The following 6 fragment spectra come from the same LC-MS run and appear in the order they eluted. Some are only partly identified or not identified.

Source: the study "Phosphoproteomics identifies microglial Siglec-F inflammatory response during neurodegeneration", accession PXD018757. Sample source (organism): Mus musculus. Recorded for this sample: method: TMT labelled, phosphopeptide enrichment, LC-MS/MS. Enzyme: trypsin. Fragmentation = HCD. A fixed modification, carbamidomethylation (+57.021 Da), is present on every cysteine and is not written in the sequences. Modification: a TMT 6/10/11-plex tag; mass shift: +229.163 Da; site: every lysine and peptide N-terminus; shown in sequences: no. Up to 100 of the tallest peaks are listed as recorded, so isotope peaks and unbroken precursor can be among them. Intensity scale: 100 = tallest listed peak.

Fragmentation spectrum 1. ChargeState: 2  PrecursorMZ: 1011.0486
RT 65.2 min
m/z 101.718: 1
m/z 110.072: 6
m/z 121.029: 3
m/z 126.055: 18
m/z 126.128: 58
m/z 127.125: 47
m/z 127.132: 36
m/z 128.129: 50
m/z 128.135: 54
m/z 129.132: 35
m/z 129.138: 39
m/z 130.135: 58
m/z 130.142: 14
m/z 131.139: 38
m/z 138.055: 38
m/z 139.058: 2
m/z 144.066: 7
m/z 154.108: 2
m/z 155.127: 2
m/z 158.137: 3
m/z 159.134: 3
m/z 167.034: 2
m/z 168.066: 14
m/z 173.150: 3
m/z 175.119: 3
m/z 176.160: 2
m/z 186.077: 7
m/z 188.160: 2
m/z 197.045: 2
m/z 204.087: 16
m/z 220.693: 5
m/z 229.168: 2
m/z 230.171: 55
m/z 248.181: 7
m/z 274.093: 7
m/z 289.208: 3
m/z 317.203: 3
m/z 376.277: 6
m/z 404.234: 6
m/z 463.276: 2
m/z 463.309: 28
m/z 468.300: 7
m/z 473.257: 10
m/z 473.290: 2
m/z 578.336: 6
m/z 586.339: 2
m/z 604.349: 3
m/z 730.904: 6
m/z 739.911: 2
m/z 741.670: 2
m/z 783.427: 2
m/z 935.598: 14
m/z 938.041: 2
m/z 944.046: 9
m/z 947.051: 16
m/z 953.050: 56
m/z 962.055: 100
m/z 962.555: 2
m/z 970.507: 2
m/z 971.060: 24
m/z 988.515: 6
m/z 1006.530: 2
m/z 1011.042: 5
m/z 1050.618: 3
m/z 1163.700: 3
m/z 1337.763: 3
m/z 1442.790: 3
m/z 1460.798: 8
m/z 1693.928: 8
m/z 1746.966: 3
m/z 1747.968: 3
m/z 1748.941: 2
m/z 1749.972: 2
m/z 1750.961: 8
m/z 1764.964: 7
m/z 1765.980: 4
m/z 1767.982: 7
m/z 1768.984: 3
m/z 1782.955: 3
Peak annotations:
376.277 → y1 +K
463.309 → y2 +S
578.336 → y3 +D
935.598 → y4 +K
1050.618 → y5 +D
1163.700 → y6 +I
1337.763 → y8 +SS
317.203 → b1 +S
404.234 → b2 +S
473.257 → b3-H3PO4
586.339 → b4-H3PO4
988.515 → b8-H3PO4
1460.798 → b10-H3PO4
730.904 → b10-H3PO4++
289.208 → a1
962.055 → prec-H3PO4++
1011.042 → prec++
230.171 → cleaved tag
126.128 → reporter ion
127.125 → reporter ion
127.132 → reporter ion
128.129 → reporter ion
128.135 → reporter ion
129.132 → reporter ion
129.138 → reporter ion
130.135 → reporter ion
130.142 → reporter ion
131.139 → reporter ion
962.555 → prec-H3PO4++ 13C
Leading candidate: SSS[Phospho]ISSIDKDSK [0.60] or SSSIS[Phospho]SIDKDSK [0.25] or SSSISS[Phospho]IDKDSK [0.10]

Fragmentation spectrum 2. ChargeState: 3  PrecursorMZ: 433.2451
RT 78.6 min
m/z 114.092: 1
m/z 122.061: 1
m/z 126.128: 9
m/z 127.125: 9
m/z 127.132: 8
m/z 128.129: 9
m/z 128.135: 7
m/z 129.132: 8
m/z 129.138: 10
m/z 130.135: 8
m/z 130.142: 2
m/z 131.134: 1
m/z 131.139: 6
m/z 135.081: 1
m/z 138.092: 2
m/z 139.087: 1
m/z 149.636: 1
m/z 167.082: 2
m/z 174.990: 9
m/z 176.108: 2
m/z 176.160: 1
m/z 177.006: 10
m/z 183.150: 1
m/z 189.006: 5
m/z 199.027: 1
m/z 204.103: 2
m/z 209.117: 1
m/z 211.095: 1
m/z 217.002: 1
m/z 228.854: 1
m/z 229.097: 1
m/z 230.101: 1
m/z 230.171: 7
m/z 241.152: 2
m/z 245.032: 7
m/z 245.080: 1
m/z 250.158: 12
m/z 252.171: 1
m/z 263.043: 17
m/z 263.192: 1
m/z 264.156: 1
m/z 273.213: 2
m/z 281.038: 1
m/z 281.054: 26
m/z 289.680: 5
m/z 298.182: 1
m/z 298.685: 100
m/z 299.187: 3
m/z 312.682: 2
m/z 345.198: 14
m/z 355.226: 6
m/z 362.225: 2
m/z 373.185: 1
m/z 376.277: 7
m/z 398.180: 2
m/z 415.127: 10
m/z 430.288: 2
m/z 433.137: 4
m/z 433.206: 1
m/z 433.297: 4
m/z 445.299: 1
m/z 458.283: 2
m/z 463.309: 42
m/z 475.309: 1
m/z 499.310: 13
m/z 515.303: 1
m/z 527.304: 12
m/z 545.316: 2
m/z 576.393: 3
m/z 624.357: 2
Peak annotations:
376.277 → y1 +K
463.309 → y2 +S
576.393 → y3 +I
345.198 → b1 +D
458.283 → b2 +L
445.299 → y2-H2O
527.304 → b3-H3PO4
624.357 → b4-H3PO4
430.288 → a2
230.171 → cleaved tag
126.128 → reporter ion
127.125 → reporter ion
127.132 → reporter ion
128.129 → reporter ion
128.135 → reporter ion
129.132 → reporter ion
129.138 → reporter ion
130.135 → reporter ion
130.142 → reporter ion
131.134 → reporter ion
131.139 → reporter ion
Leading candidate: DLS[Phospho]PISK [0.99]

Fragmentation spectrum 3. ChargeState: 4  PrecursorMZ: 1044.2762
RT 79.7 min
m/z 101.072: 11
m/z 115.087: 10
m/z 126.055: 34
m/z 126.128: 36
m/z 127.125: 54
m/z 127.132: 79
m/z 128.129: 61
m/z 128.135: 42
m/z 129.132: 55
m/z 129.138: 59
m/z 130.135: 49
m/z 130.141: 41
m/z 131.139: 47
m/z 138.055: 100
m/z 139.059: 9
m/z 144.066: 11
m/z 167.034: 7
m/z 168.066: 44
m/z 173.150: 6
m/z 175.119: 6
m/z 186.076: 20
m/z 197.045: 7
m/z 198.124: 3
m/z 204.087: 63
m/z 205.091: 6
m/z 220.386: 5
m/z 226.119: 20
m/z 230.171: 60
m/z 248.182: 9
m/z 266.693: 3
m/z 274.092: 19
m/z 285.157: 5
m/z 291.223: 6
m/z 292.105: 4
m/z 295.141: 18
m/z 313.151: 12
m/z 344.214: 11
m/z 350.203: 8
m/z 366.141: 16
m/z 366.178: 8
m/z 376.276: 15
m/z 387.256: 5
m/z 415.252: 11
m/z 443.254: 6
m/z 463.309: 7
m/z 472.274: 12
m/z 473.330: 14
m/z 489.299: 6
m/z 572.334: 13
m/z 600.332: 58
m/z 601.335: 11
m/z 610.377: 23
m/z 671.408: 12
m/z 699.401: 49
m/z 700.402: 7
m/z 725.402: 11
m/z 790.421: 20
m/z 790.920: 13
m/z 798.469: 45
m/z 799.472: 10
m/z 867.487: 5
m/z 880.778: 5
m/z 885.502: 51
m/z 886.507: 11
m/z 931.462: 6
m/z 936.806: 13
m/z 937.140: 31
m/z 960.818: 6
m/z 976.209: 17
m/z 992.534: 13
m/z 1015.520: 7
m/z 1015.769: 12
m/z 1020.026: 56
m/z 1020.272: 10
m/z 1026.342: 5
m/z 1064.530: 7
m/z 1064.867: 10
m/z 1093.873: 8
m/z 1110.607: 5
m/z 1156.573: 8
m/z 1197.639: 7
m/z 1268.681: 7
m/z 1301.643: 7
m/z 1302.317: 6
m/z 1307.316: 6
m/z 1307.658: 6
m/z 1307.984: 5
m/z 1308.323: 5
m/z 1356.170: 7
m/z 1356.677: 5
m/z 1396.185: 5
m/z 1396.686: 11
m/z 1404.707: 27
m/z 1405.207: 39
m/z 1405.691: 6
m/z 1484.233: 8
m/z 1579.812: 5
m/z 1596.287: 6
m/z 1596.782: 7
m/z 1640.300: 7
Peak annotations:
376.276 → y1 +K
463.309 → y2 +S
610.377 → y3 +F
725.402 → y4 +D
344.214 → b1 +N
415.252 → b2 +A
472.274 → b3 +G
600.332 → b4 +Q
699.401 → b5 +V
798.469 → b6 +V
885.502 → b7 +S
1110.607 → b9 +PQ
1197.639 → b10 +S
1268.681 → b11 +A
790.421 → y12-H3PO4++
1356.170 → y20-H3PO4++
1404.707 → y21-H3PO4++
1596.287 → y25-H3PO4++
867.487 → b7-H2O
387.256 → a2
572.334 → a4
671.408 → a5
285.157 → int GQV
295.141 → int SPQ-H2O
313.151 → int SPQ
101.072 → imm. Q
230.171 → cleaved tag
126.128 → reporter ion
127.125 → reporter ion
127.132 → reporter ion
128.129 → reporter ion
128.135 → reporter ion
129.132 → reporter ion
129.138 → reporter ion
130.135 → reporter ion
130.141 → reporter ion
131.139 → reporter ion
601.335 → b4 13C
700.402 → b5 13C
790.920 → y12-H3PO4++ 13C
799.472 → b6 13C
886.507 → b7 13C
1356.677 → y20-H3PO4++ 13C
1405.207 → y21-H3PO4++ 13C
1596.782 → y25-H3PO4++ 13C
Leading candidate: NAGQVVSPQSAPACAENKNDVS[Phospho]RENSTVDFSK [0.55] or NAGQVVSPQSAPACAENKNDVSRENS[Phospho]TVDFSK [0.25] or NAGQVVSPQSAPACAENKNDVSRENST[Phospho]VDFSK [0.20]

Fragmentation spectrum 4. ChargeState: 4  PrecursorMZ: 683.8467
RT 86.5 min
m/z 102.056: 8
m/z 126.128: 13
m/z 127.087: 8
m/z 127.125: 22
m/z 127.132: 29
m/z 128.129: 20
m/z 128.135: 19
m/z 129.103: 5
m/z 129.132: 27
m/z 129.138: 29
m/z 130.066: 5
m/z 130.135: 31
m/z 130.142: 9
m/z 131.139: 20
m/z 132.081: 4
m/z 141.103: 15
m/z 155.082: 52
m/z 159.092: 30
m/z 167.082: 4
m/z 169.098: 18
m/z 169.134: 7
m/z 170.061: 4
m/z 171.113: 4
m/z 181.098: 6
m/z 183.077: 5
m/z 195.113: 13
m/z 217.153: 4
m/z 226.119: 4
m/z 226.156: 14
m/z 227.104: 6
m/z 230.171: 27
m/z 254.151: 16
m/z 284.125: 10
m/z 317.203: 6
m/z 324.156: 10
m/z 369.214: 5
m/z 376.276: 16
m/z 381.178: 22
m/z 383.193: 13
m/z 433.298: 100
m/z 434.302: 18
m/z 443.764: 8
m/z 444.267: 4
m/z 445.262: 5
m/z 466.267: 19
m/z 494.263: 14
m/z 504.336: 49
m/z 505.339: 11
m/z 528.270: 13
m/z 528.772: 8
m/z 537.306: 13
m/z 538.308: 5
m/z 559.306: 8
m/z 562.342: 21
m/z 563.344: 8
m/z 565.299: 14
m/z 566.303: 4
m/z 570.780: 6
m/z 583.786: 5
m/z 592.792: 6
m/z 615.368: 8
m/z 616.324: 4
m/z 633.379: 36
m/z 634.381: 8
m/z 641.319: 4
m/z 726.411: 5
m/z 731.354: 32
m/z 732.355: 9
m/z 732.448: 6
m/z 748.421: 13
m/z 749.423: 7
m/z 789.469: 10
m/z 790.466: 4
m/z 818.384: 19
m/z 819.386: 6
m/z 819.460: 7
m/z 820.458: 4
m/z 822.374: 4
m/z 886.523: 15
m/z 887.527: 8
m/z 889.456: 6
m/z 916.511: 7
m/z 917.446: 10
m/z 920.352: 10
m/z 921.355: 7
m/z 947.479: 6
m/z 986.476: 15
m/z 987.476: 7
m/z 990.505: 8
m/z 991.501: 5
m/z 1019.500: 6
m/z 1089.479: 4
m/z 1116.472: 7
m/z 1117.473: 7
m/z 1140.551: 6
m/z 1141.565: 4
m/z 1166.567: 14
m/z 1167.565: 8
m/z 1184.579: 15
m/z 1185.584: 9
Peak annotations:
376.276 → y1 +K
433.298 → y2 +G
217.153 → y2++
504.336 → y3 +A
633.379 → y4 +E
732.448 → y5 +V
789.469 → y6 +G
886.523 → y7 +P
443.764 → y7++
317.203 → b1 +S
445.262 → b2 +Q
559.306 → b4 +GG
616.324 → b5 +G
731.354 → b6 +D
818.384 → b7 +S
615.368 → y4-H2O
986.476 → b9-H3PO4
1184.579 → b11-H3PO4
226.119 → int APG
254.151 → int PGV
284.125 → int PEG
324.156 → int PPE
381.178 → int PPEG
383.193 → int PGVE
494.263 → int PPEGL
565.299 → int PPEGLA
102.056 → imm. E
230.171 → cleaved tag
126.128 → reporter ion
127.125 → reporter ion
127.132 → reporter ion
128.129 → reporter ion
128.135 → reporter ion
129.132 → reporter ion
129.138 → reporter ion
130.135 → reporter ion
130.142 → reporter ion
131.139 → reporter ion
434.302 → y2 13C
444.267 → y7++ 13C
505.339 → y3 13C
566.303 → int PPEGLA 13C
634.381 → y4 13C
732.355 → b6 13C
790.466 → y6 13C
819.386 → b7 13C
887.527 → y7 13C
987.476 → b9-H3PO4 13C
1185.584 → b11-H3PO4 13C
Leading candidate: SQGGGDSVS[Phospho]PTPPEGLAPGVEAGK [0.95]

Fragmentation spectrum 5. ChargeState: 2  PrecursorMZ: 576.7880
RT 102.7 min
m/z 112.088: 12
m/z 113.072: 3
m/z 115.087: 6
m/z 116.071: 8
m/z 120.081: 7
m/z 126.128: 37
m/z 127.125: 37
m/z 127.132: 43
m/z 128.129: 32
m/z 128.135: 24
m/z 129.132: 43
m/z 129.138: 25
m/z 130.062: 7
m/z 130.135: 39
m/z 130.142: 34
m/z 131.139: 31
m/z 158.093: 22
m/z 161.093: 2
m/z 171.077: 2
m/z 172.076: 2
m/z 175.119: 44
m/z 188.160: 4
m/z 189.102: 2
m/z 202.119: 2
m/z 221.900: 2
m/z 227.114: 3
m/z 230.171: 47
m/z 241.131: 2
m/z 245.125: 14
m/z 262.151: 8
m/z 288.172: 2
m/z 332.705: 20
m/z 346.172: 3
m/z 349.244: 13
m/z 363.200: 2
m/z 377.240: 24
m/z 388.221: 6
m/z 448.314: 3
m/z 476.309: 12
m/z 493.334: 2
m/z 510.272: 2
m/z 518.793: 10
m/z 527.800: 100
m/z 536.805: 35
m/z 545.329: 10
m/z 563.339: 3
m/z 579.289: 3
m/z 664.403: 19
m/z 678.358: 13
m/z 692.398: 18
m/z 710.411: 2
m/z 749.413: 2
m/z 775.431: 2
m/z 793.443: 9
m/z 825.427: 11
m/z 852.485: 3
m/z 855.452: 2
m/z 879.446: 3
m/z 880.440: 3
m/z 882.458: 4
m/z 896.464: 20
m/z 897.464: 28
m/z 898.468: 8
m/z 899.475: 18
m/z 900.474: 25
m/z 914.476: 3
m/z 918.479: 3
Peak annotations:
175.119 → y1 +R
262.151 → y2 +S
363.200 → y3 +T
510.272 → y4 +F
377.240 → b1 +F
476.309 → b2 +V
158.093 → y1-NH3
245.125 → y2-NH3
346.172 → y3-NH3
579.289 → y5-H3PO4
678.358 → y6-H3PO4
545.329 → b3-H3PO4
692.398 → b4-H3PO4
793.443 → b5-H3PO4
349.244 → a1
448.314 → a2
527.800 → prec-H3PO4++
112.088 → imm. R-NH3
120.081 → imm. F
230.171 → cleaved tag
126.128 → reporter ion
127.125 → reporter ion
127.132 → reporter ion
128.129 → reporter ion
128.135 → reporter ion
129.132 → reporter ion
129.138 → reporter ion
130.135 → reporter ion
130.142 → reporter ion
131.139 → reporter ion
Leading candidate: FVS[Phospho]FTSR [0.98]

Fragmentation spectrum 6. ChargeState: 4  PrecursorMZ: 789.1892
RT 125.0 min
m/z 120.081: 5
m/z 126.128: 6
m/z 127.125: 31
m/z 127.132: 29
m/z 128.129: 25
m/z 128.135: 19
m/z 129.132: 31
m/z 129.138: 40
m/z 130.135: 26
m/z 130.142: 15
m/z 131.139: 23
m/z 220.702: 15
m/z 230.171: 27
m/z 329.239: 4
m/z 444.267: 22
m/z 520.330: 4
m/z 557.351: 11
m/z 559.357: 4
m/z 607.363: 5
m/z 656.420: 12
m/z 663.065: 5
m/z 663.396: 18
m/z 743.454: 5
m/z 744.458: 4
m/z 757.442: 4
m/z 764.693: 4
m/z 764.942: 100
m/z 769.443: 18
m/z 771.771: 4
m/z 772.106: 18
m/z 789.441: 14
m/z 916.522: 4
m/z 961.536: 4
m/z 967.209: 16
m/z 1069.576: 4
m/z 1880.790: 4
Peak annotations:
520.330 → y3 +SGK
607.363 → y4 +S
559.357 → y11+++
329.239 → b1 +V
444.267 → b2 +D
557.351 → b3 +I
656.420 → b4 +V
743.454 → b5 +S
1069.576 → b9
764.693 → prec-H3PO4++++
230.171 → cleaved tag
126.128 → reporter ion
127.125 → reporter ion
127.132 → reporter ion
128.129 → reporter ion
128.135 → reporter ion
129.132 → reporter ion
129.138 → reporter ion
130.135 → reporter ion
130.142 → reporter ion
131.139 → reporter ion
744.458 → b5 13C
Leading candidate: VDIVSPGGDNAGS[Phospho]LRKVETISSGK [0.50] or VDIVSPGGDNAGSLRKVET[Phospho]ISSGK [0.35]